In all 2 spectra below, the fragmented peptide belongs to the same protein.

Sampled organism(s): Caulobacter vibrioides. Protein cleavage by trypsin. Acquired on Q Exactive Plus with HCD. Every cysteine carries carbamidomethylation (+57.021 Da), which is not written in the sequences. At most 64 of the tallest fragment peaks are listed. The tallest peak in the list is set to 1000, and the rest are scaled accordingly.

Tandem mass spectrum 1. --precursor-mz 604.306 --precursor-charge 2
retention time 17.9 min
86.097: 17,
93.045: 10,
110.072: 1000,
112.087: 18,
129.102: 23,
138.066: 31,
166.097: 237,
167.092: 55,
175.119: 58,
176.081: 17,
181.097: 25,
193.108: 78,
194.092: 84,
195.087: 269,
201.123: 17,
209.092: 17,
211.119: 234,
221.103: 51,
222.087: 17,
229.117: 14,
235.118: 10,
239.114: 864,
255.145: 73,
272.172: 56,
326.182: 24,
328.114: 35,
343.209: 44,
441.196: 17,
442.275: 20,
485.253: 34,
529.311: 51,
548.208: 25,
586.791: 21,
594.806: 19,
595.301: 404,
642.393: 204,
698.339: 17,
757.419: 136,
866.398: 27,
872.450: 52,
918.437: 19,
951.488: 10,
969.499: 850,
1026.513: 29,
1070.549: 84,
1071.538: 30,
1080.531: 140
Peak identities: immonium L/I = 86.097; immonium H = 110.072; immonium R-NH3 = 112.087; y1 = 175.119; int LS = 201.123; a2 = 211.119; b2-H2O = 221.103; int DL = 229.117; b2 = 239.114; y2-NH3 = 255.145; y2 = 272.172; y3-NH3 = 326.182; int PDD = 328.114; y3 = 343.209; int PDDL = 441.196; y4 = 442.275; y9^2+ = 485.253; y5 = 529.311; b5-H2O = 548.208; parent-H2O^2+ = 595.301; y6 = 642.393; y7 = 757.419; y8 = 872.450; b9-H2O = 918.437; y9-H2O = 951.488; y9 = 969.499; y10 = 1070.549
Candidates, best first:
1. HTPDDLSVAPR [99%]

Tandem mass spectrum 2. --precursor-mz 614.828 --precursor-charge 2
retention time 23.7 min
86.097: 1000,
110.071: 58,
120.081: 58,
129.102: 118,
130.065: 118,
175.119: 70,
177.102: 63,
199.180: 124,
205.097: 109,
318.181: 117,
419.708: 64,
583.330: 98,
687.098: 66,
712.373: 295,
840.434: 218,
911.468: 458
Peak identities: immonium L/I = 86.097; immonium H = 110.071; immonium F = 120.081; y1 = 175.119; a2 = 177.102; b2 = 205.097; b3 = 318.181; y5 = 583.330; y6 = 712.373; y7 = 840.434; y8 = 911.468
Candidates, best first:
1. GFIAQEAIHSR [99%]

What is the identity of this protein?
Metal-dependent hydrolase (CCNA_01406, A0A0H3C6G1).

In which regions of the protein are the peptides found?
HTPDDLSVAPR (9-19), GFIAQEAIHSR (79-89).

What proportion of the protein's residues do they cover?
The protein has 285 residues and they cover 22 of them (8%).